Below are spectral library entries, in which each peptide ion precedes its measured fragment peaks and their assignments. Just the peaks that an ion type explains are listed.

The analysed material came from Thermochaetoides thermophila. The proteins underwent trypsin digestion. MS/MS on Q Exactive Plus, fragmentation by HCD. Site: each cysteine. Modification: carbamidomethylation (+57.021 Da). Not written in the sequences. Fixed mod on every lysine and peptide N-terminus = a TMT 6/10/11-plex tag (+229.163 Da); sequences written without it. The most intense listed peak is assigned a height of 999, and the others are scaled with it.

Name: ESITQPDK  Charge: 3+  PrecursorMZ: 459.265
    588.35 = 999 = y3
    446.24 = 647 = b2
    559.33 = 542 = b3
    376.27 = 514 = y1
    491.30 = 436 = y2
    642.36 = 415 = b4-H2O
    660.38 = 268 = b4
    294.68 = 256 = y3++
    531.33 = 193 = a3
    230.17 = 179 = intact tag
    699.39 = 131 = y4-NH3
    359.21 = 93 = b1
    788.43 = 91 = b5
    349.70 = 57 = y4-H2O++
    418.25 = 50 = a2
    541.32 = 48 = b3-H2O
    428.23 = 46 = b2-H2O
    760.44 = 45 = a5
    230.11 = 43 = internal-TQ
    212.10 = 39 = internal-TQ-H2O
    632.38 = 39 = a4
Est. probability: 99%